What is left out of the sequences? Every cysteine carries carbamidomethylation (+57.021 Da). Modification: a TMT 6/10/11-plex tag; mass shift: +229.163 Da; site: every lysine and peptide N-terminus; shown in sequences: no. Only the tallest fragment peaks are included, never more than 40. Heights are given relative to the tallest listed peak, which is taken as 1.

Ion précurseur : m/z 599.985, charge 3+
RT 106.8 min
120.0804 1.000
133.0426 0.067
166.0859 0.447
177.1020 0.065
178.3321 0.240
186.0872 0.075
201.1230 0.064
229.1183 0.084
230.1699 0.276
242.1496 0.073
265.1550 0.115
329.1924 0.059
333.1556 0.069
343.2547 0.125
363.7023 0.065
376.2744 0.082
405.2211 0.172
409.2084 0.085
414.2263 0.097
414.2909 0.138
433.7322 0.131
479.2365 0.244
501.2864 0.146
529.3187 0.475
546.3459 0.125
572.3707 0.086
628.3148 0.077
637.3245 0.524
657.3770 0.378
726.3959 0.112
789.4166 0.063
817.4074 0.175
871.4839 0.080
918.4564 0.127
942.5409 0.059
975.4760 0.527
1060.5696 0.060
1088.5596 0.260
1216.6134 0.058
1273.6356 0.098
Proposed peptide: LADQCTGLQGFLVF
Match confidence: very high, 99%
Mods: only the fixed ones; Elemental formula: C79[13C]4H129N18[15N]O23S; Calculated monoisotopic mass: 1796.9334 Da; Share of listed intensity explained: 64%; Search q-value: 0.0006; Precursor neutral mass: 1796.933 Da; Termini: one end was not made by the enzyme
Peak identities: y1 166.0859, y2 265.1550, b1 343.2547, b2 414.2909, b3 529.3187, b4 657.3770, b5 817.4074, b6 918.4564, b7 975.4760, b8 1088.5596, b9 1216.6134, b10 1273.6356, a5 789.4166, a8 1060.5696, int QG 186.0872, int LQ 242.1496, int QGF 333.1556, imm. F 120.0804, imm. C(cam) 133.0426, tag ion 230.1699

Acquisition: In terms of species, the sample is from Homo sapiens. Recorded for this sample: material: cultured cells. enzyme=trypsin. Recorded with HCD fragmentation (instrument: Orbitrap Fusion Lumos).